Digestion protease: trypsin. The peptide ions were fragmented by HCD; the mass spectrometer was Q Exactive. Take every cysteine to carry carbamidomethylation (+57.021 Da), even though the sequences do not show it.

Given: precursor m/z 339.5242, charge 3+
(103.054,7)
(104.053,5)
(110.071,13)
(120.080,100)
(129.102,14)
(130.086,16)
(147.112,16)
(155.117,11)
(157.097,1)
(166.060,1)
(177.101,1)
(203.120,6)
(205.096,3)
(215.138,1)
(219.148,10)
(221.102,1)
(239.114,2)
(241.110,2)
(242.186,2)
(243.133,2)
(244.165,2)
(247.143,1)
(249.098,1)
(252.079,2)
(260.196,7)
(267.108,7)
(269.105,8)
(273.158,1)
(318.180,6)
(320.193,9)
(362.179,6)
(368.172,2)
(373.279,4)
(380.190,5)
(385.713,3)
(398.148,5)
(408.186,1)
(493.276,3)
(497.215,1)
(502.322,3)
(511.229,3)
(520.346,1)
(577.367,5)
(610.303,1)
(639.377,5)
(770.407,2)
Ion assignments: 120.08 Imm-F, 147.11 y1, 130.09 y1-NH3, 129.10 y1-H2O, 110.07 Imm-H, 219.15 a2, 320.19 y5(2+), 269.11 MH internal, 267.11 HE internal, 260.20 y2, 362.18 HEL-H2O internal, 398.15 MHE internal, 639.38 y5, 104.05 Imm-M, 380.19 HEL internal, 373.28 y3, 502.32 y4, 511.23 MHEL internal, 385.71 y6(2+), 493.28 HELL internal, 243.13 EL internal, 368.17 VMH internal, 242.19 y2-H2O, 241.11 MH-CO internal, 239.11 HE-CO internal, 247.14 b2, 497.22 VMHE internal, 215.14 EL-CO internal, 249.10 HE-H2O internal
Candidates:
- FVMHELLK (99%)
Modifications: none; Mass error: -1.7 ppm; Explained intensity: 83%; Cleavages seen: 6 of 7; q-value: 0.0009; Measured neutral mass: 1015.551 Da; Order not fixed by the main ion series: F1-V2